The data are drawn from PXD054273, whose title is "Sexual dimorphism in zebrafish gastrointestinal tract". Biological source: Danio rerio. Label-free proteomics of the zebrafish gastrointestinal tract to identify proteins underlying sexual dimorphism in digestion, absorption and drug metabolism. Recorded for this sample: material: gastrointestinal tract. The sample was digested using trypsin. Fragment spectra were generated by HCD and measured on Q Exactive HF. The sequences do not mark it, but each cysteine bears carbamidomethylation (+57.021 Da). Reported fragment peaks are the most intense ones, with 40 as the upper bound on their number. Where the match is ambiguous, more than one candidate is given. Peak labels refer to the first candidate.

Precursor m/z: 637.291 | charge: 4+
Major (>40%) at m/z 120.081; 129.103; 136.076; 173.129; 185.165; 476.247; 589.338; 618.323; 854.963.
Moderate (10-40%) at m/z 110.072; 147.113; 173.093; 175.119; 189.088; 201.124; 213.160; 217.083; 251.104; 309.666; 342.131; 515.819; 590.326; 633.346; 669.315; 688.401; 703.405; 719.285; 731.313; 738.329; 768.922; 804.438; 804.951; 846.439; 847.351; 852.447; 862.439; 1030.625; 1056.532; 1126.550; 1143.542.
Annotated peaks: 175.119 = y(1) | 476.247 = y(4) | 589.338 = y(5) | 688.401 = y(6) | 731.313 = b(12)^2 | 847.351 = b(14)-H2O^2 | 110.072 = immonium H | 136.076 = immonium Y
Peptide call: W(diox)GNHYDVHSLYGYSM(ox)VLATER [doubtful, 30%]